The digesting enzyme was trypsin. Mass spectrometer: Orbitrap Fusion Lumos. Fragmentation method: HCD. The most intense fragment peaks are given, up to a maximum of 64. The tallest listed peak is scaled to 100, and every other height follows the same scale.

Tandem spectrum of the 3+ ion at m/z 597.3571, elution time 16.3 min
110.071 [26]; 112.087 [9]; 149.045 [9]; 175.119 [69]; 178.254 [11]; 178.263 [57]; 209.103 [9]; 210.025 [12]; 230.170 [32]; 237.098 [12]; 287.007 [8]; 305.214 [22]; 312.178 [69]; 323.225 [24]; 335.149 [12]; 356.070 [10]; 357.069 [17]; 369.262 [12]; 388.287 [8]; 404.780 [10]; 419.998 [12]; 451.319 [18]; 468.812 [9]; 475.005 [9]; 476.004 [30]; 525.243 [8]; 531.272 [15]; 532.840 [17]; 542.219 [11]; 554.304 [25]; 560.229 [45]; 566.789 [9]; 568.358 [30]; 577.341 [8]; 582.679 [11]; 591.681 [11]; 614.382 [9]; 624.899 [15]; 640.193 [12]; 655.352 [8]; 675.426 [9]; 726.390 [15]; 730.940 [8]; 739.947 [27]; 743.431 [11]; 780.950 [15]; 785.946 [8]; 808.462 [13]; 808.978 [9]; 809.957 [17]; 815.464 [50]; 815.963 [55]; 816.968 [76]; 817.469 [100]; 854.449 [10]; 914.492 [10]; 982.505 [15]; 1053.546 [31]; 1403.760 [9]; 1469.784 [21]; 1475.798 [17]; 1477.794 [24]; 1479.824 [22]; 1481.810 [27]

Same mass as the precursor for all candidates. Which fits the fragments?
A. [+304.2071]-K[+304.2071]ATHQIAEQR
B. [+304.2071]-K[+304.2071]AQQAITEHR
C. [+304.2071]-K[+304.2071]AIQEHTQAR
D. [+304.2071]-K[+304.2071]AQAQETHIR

Option: B; peptide: [+304.2071]-K[+304.2071]AQQAITEHR. Counting the matched b and y ions gives 6 for A, 15 for B, 6 for C and 10 for D.

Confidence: high, 99%
Labelled peaks:
- 175.119: y1
- 312.178: y2
- 655.352: y5
- 726.390: y6
- 854.449: y7
- 982.505: y8
- 1053.546: y9
- 369.262: b1++
- 404.780: b2++
- 468.812: b3++
- 532.840: b4++
- 568.358: b5++
- 624.899: b6++
- 675.426: b7++
- 739.947: b8++
- 525.243: y4-NH3
- 730.940: b8-H2O++
- 591.681: precursor-NH3+++
- 110.071: imm. H
- 112.087: imm. R-NH3
- 305.214: cleaved tag